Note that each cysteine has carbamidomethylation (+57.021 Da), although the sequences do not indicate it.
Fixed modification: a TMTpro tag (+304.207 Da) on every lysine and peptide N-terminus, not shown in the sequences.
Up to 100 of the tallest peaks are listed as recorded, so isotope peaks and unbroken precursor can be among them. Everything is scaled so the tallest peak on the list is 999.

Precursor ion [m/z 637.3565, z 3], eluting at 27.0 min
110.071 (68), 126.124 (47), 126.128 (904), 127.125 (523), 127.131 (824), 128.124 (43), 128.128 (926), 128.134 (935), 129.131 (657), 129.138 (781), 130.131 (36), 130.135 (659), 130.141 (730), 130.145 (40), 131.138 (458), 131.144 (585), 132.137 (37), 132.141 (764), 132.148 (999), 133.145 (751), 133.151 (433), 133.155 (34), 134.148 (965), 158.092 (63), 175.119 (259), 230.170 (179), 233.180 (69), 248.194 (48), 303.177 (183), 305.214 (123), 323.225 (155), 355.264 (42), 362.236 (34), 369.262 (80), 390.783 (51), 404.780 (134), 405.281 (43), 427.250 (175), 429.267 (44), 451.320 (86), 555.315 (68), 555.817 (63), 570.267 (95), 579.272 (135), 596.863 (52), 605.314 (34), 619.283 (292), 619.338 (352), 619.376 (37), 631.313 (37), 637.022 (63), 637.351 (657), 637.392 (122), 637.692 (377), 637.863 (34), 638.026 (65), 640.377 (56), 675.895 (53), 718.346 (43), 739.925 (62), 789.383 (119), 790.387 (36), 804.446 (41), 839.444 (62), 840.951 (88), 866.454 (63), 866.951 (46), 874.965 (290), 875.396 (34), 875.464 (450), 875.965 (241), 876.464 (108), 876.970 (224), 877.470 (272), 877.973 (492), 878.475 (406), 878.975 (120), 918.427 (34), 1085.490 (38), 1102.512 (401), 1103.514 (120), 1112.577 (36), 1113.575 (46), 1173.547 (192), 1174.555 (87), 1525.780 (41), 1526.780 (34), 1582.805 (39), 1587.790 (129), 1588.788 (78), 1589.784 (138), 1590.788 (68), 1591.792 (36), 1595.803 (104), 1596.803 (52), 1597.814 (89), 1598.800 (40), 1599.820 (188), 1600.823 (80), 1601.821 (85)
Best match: KAPSEASAQEQR
Probability correct: 0.99
Mods: only the fixed ones
Chemical formula: C68[13C]14H138N20[15N]4O27
Theoretical neutral mass: 1909.0514 Da
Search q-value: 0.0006
Protein match: rRNA methyltransferase 3, mitochondrial (MRM3, Q9HC36)
Taxon: Homo sapiens
Ions assigned: y1 at 175.119; y2 at 303.177; y5 at 631.313; y6 at 718.346; y7 at 789.383; y8 at 918.427; y10 at 1102.512; y11 at 1173.547; b1 2+ at 369.262; b2 2+ at 404.780; b6 2+ at 596.863; b7 2+ at 640.377; b8 2+ at 675.895; b9 2+ at 739.925; b10 2+ at 804.446; y1-NH3 at 158.092; y10-NH3 at 1085.490; intact tag at 305.214; reporter ion at 126.124; reporter ion at 126.128; reporter ion at 127.125; reporter ion at 127.131; reporter ion at 128.124; reporter ion at 128.128; reporter ion at 128.134; reporter ion at 129.131; reporter ion at 129.138; reporter ion at 130.131; reporter ion at 130.135; reporter ion at 130.141; reporter ion at 130.145; reporter ion at 131.138; reporter ion at 131.144; reporter ion at 132.137; reporter ion at 132.141; reporter ion at 132.148; reporter ion at 133.145; reporter ion at 133.151; reporter ion at 133.155; reporter ion at 134.148; b2 2+ M+1 at 405.281; y7 M+1 at 790.387; y10 M+1 at 1103.514; y11 M+1 at 1174.555

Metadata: Sample source (organism): Homo sapiens. Proteolysis: trypsin. Data were collected with HCD fragmentation on Orbitrap Exploris 480.